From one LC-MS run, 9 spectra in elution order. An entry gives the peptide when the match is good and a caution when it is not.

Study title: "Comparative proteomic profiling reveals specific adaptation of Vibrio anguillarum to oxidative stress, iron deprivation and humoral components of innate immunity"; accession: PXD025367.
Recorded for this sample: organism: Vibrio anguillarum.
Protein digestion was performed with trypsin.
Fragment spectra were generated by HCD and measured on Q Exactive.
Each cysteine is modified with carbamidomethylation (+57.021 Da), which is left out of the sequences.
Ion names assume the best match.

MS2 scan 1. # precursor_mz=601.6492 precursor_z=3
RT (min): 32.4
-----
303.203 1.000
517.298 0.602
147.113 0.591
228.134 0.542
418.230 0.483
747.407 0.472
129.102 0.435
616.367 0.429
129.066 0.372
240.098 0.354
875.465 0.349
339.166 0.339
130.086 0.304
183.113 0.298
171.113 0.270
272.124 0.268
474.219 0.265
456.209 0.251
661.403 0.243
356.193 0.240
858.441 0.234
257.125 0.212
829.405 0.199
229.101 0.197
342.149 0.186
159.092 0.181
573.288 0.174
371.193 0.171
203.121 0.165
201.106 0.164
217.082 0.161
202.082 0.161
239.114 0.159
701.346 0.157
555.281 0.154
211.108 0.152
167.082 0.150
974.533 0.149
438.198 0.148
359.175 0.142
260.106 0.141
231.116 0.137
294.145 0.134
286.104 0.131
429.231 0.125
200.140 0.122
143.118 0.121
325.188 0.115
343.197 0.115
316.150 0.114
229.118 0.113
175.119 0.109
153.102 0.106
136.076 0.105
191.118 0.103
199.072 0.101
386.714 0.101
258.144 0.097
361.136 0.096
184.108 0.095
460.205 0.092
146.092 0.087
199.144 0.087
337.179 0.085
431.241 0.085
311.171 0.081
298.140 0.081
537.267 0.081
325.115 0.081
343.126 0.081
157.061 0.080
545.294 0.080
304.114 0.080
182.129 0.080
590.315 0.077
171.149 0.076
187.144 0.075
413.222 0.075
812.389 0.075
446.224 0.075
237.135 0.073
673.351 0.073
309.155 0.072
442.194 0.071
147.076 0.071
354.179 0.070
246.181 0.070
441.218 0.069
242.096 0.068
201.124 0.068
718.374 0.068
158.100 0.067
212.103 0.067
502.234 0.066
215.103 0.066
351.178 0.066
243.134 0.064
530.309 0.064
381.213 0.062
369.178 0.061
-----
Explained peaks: 147.113 y1, 246.181 y2, 303.203 y3, 418.230 y4, 517.298 y5, 616.367 y6, 747.407 y7, 875.465 y8, 974.533 y9, 171.113 b2, 258.144 b3, 474.219 b5, 573.288 b6, 701.346 b7, 829.405 b8, 129.102 y1-H2O, 130.086 y1-NH3, 201.106 y4-NH3++, 858.441 y8-NH3, 429.231 y8-H2O++, 153.102 b2-H2O, 456.209 b5-H2O, 555.281 b6-H2O, 143.118 a2, 446.224 a5, 545.294 a6, 673.351 a7, 171.149 internal-VV-CO, 199.072 internal-SE-H2O, 199.144 internal-VV, 200.140 internal-VQ-CO, 201.124 internal-EV-CO, 203.121 internal-MV-CO, 211.108 internal-EV-H2O, 215.103 internal-VD, 217.082 internal-SE, 228.134 internal-VQ, 229.118 internal-EV, 231.116 internal-MV, 257.125 internal-QQ, 260.106 internal-QM, 272.124 internal-VDG, 286.104 internal-SSE-H2O, 298.140 internal-SEV-H2O, 304.114 internal-SSE, 316.150 internal-SEV, 356.193 internal-VQQ, 359.175 internal-VQM, 361.136 internal-GSSE, 371.193 internal-VVDG
Peptide call: LGSSEVQQVQMVVDGVK
Reliability: high
Calculated monoisotopic mass: 1801.9244 Da
Order taken from the database: L1-G2, S4-E5

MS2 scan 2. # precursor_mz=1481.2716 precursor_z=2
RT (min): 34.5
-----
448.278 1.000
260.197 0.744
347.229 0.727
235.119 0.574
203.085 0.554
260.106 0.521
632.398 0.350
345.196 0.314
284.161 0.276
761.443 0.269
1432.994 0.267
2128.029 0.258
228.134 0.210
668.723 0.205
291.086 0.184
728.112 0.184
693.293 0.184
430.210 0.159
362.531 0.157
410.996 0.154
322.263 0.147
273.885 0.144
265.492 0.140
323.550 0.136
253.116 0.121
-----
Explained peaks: 260.197 y2, 347.229 y3, 448.278 y4, 632.398 y6, 761.443 y7, 203.085 b2, 260.106 b3, 430.210 b5, 228.134 internal-GLG, 235.119 internal-PH
Peptide call: MAGLGLYGHYVRPHVGTYLDEAITSIK
Reliability: fairly high
Calculated monoisotopic mass: 2960.5218 Da
Order taken from the database: M1-A2, L4-G5, L6-D20, A22-I23, I26-K27

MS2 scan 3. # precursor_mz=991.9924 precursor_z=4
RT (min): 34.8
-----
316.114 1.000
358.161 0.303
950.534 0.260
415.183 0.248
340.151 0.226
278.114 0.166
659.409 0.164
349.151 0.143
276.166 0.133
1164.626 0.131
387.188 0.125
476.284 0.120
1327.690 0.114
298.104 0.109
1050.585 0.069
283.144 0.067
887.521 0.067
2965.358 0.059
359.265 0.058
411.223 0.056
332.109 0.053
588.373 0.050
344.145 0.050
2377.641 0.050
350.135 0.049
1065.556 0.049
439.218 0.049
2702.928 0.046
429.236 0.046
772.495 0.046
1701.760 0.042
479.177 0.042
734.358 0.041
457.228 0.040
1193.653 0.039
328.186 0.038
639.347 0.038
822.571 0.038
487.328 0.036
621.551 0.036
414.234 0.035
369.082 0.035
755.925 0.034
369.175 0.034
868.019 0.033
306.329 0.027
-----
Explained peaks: none made
Peptide call: unidentified

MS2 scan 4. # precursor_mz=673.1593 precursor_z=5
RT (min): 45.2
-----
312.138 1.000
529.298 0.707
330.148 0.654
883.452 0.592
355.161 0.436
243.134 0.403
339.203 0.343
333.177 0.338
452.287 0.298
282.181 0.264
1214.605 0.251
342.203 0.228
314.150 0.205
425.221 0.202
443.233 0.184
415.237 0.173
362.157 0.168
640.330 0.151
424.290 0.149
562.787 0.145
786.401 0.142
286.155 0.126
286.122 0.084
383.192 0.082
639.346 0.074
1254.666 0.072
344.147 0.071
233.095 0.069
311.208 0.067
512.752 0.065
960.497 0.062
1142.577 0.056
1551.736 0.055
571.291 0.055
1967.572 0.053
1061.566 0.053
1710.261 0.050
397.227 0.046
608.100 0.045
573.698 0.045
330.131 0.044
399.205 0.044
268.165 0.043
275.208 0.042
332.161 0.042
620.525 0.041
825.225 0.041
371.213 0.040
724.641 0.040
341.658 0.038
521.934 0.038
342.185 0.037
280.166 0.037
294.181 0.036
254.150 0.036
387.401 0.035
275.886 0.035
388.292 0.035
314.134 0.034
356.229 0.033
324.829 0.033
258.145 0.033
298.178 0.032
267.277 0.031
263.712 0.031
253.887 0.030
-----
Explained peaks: 333.177 y3, 529.298 y5, 786.401 y7, 883.452 y8, 1214.605 y11, 362.157 b3, 571.291 b11++, 1254.666 b12, 258.145 y2-H2O, 639.346 y6-H2O, 640.330 y6-NH3, 344.147 b3-H2O, 512.752 b10-H2O++, 254.150 internal-PVG, 268.165 internal-GLP, 280.166 internal-LPS-H2O, 282.181 internal-LPA, 298.178 internal-LPS, 312.138 internal-PMT-H2O, 314.150 internal-PSF-H2O, 330.148 internal-PMT, 332.161 internal-PSF, 339.203 internal-PALG, 342.185 internal-LPM, 355.161 internal-PEQ, 383.192 internal-PVGE, 399.205 internal-GLPM, 443.233 internal-LPMT, 452.287 internal-PALGL
Peptide call: SHHPPQGTVTVLPALGLPMTLPSFPEQPVGEK
Reliability: fairly high
Calculated monoisotopic mass: 3360.7540 Da
Order taken from the database: S1-H3, P4-V11, P13-L21, P22-F24, E26-Q27, P28-V29, G30-K32

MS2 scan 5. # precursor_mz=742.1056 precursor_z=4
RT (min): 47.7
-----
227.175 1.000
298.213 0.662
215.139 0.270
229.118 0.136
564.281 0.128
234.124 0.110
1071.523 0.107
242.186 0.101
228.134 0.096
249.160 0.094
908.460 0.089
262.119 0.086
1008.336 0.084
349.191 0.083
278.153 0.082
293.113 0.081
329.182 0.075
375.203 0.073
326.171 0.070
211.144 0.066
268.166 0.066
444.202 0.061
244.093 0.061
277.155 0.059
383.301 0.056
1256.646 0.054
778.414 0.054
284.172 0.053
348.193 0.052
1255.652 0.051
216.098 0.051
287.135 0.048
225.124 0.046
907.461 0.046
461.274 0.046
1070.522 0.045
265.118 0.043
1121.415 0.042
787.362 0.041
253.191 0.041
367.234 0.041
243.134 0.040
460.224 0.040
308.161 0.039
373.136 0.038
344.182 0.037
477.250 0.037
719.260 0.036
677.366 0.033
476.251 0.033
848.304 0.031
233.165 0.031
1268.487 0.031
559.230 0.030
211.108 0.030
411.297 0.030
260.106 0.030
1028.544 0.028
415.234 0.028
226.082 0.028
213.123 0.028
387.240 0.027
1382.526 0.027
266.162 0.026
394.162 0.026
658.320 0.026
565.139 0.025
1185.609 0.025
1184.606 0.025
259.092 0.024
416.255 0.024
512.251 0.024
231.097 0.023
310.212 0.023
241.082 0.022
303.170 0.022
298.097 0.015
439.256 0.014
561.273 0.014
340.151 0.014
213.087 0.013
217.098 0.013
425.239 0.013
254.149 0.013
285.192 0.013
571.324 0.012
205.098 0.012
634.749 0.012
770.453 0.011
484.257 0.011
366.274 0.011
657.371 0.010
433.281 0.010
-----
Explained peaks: 284.172 y2, 444.202 y3, 559.230 y4, 719.260 y5, 848.304 y6, 1008.336 y7, 1121.415 y8, 1268.487 y9, 634.749 y9++, 1382.526 y10, 242.186 b2, 770.453 b7, 1028.544 b9, 1256.646 b11, 266.162 y2-H2O
Peptide call: IKPLGFNEEVEITLNFICECDCHK
Reliability: fairly high
Calculated monoisotopic mass: 2964.3820 Da
Order taken from the database: I1-K2, P3-N7, V10-E11, I12-L14, H23-K24
Probable second peptide in the scan: LLALYETISQAMK (2+), giving 227.175 b2, 278.153 y2, 298.213 b3, 349.191 y3, 411.297 b4, 477.250 y4, 564.281 y5, 677.366 y6, 778.414 y7, 907.461 y8, 1070.522 y9

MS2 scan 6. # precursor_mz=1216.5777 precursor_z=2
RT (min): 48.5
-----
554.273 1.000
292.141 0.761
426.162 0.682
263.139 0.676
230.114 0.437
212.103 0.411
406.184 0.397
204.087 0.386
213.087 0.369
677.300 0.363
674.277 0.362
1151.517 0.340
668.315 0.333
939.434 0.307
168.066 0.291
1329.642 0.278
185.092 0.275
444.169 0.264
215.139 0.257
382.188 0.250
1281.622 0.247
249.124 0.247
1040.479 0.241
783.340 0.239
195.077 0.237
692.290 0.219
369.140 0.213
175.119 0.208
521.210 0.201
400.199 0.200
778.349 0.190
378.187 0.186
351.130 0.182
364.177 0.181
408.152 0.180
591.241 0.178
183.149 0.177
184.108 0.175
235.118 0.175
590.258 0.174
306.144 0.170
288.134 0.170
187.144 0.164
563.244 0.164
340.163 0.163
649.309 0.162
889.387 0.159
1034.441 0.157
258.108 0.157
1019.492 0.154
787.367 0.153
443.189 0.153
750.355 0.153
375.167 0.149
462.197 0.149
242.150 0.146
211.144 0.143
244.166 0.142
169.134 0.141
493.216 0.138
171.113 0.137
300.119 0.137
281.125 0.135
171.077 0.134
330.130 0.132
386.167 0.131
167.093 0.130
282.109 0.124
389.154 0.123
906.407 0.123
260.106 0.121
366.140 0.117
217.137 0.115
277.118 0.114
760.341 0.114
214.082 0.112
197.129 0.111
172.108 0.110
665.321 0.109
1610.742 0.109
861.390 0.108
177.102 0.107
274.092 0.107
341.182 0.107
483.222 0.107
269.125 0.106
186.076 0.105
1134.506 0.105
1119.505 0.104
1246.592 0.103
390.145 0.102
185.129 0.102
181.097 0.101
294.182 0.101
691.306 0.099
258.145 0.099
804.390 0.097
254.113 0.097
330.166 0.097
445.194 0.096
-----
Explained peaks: none made
Peptide call: no reliable match

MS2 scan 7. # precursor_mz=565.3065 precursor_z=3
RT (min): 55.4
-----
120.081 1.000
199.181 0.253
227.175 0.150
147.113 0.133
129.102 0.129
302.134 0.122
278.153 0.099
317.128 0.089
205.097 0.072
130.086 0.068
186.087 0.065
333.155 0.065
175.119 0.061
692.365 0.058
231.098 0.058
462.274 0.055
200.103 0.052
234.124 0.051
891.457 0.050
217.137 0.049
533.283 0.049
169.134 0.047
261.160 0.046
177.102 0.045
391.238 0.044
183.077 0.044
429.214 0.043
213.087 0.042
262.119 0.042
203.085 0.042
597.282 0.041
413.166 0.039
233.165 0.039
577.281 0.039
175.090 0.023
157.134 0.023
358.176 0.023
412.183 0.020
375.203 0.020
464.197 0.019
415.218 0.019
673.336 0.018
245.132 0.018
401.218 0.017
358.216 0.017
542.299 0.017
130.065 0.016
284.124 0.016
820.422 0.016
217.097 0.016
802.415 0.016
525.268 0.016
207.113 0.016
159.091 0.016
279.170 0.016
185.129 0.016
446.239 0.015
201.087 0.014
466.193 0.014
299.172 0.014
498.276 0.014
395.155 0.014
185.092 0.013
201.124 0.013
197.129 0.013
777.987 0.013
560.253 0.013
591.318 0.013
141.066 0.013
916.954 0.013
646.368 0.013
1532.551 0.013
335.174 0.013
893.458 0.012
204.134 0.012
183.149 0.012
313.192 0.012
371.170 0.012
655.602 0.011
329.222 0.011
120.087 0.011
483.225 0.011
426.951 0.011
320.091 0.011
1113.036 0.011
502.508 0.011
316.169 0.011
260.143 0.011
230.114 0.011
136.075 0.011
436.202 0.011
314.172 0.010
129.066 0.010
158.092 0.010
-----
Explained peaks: 147.113 y1, 278.153 y2, 391.238 y3, 462.274 y4, 591.318 y5, 692.365 y6, 820.422 y7, 891.457 y8, 446.239 y12+++, 227.175 b2, 358.216 b3, 129.102 y1-H2O, 130.086 y1-NH3, 260.143 y2-H2O, 802.415 y7-H2O, 673.336 b6-NH3, 199.181 a2, 157.134 internal-LA-CO, 158.092 internal-AN-CO, 175.090 internal-MA-CO, 183.077 internal-EA-H2O, 185.129 internal-LA, 186.087 internal-AN, 200.103 internal-AQ, 201.087 internal-EA, 203.085 internal-MA, 213.087 internal-TE-H2O, 217.137 internal-LM-CO, 230.114 internal-QT, 231.098 internal-TE, 233.165 internal-FL-CO, 234.124 internal-NF-CO, 245.132 internal-LM, 261.160 internal-FL, 262.119 internal-NF, 284.124 internal-TEA-H2O, 302.134 internal-TEA, 314.172 internal-EAL, 316.169 internal-LMA, 317.128 internal-MAN, 333.155 internal-ANF, 375.203 internal-NFL, 415.218 internal-TEAL, 464.197 internal-MANF, 120.081 imm. F
Peptide call: ILMANFLAQTEALMK
Reliability: high
Calculated monoisotopic mass: 1692.8943 Da
Order taken from the database: A4-L7

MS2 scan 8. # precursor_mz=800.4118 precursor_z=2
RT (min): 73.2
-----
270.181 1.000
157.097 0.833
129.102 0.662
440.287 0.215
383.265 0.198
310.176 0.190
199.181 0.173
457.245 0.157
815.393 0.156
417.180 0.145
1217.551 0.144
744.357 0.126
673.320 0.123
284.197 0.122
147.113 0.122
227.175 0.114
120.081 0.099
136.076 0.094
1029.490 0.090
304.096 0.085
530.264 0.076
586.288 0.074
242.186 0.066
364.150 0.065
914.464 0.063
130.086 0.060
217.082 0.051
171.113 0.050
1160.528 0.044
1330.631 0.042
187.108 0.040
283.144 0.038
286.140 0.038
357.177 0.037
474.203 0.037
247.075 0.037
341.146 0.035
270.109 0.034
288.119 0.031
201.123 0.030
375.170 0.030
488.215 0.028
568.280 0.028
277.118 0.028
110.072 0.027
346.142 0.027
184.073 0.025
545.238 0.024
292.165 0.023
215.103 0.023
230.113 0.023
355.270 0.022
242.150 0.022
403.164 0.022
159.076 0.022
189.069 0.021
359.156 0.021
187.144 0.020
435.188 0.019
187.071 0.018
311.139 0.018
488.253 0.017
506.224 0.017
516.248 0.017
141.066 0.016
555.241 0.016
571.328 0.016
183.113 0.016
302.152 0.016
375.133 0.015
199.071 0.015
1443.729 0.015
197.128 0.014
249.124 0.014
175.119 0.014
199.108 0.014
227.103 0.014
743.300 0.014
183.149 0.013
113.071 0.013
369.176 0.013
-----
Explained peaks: none made
Peptide call: no reliable match

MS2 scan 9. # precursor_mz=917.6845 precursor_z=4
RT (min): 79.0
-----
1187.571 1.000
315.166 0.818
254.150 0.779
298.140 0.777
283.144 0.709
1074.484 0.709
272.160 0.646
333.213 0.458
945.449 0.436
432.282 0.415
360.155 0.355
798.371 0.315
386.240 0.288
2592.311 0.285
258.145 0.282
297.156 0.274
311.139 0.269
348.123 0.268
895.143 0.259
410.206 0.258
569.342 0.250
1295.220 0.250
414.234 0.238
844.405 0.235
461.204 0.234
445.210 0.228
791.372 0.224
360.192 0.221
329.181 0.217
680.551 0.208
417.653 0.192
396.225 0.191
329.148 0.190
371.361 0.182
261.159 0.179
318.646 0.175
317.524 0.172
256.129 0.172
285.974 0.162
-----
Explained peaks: 333.213 y3, 432.282 y4, 569.342 y5, 844.405 y7, 945.449 y8, 1074.484 y9, 1187.571 y10, 315.166 b3, 414.234 b4, 798.371 b15++, 297.156 b3-H2O, 298.140 b3-NH3, 396.225 b4-H2O, 386.240 a4, 258.145 internal-TGV, 283.144 internal-FY-CO, 311.139 internal-FY, 410.206 internal-VFY
Peptide call: LSNVNQMEHGETGVVFYLTM(ox)DVLETDCHVVSK
Reliability: medium
Could also be: LSNVNQM(ox)EHGETGVVFYLTMDVLETDCHVVSK - very low